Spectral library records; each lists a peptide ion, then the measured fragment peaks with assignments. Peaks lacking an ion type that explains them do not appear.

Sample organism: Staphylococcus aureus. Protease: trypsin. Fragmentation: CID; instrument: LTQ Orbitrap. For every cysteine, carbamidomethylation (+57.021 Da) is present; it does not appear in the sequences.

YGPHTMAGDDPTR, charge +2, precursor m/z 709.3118
* m/z 373.220 (1000) [y3]
* m/z 470.241 (631) [y4-H2O]
* m/z 488.249 (801) [y4]
* m/z 590.264 (376) [y11-H2O²⁺]
* m/z 660.297 (195) [y6]
* m/z 700.308 (829) [prec-H2O²⁺]
* m/z 731.334 (253) [y7]
* m/z 862.371 (367) [y8]
* m/z 930.378 (530) [b9]
* m/z 963.418 (353) [y9]
* m/z 1045.403 (904) [b10]
Assignment confidence: near certain

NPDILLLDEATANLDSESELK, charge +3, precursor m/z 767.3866
* m/z 476.272 (233) [y4]
* m/z 553.299 (81) [b5]
* m/z 603.795 (88) [y11²⁺]
* m/z 666.382 (221) [b6]
* m/z 692.346 (205) [y6]
* m/z 779.466 (282) [b7]
* m/z 789.362 (77) [y7-H2O]
* m/z 807.373 (1000) [y7]
* m/z 894.494 (112) [b8]
* m/z 920.459 (245) [y8]
* m/z 1017.476 (90) [y9-NH3]
* m/z 1023.534 (132) [b9]
* m/z 1034.501 (551) [y9]
* m/z 1088.505 (85) [y10-NH3]
* m/z 1094.574 (281) [b10]
* m/z 1105.539 (150) [y10]
* m/z 1195.619 (121) [b11]
* m/z 1206.590 (86) [y11]
* m/z 1248.641 (126) [b12-H2O]
* m/z 1266.654 (87) [b12]
* m/z 1380.700 (78) [b13]
Assignment confidence: very likely

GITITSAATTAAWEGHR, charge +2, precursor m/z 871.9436
* m/z 367.234 (104) [b4-H2O]
* m/z 369.200 (213) [y3]
* m/z 498.242 (286) [y4]
* m/z 626.350 (129) [b7-H2O]
* m/z 684.321 (653) [y5]
* m/z 697.384 (146) [b8-H2O]
* m/z 755.358 (688) [y6]
* m/z 798.438 (191) [b9-H2O]
* m/z 826.396 (679) [y7]
* m/z 827.400 (689) [y7 13C]
* m/z 927.442 (594) [y8]
* m/z 928.448 (660) [y8 13C]
* m/z 1028.490 (916) [y9]
* m/z 1099.528 (1000) [y10]
* m/z 1170.566 (486) [y11]
* m/z 1171.568 (681) [y11 13C]
* m/z 1257.599 (253) [y12]
* m/z 1358.645 (220) [y13]
Assignment confidence: near certain

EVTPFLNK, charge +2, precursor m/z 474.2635
* m/z 261.155 (100) [y2]
* m/z 309.684 (132) [y5²⁺]
* m/z 312.156 (395) [b3-H2O]
* m/z 360.209 (185) [y6²⁺]
* m/z 374.241 (54) [y3]
* m/z 465.260 (1000) [prec-H2O²⁺]
* m/z 556.279 (54) [b5-H2O]
* m/z 618.363 (599) [y5]
* m/z 669.363 (135) [b6-H2O]
* m/z 719.409 (204) [y6]
Assignment confidence: very likely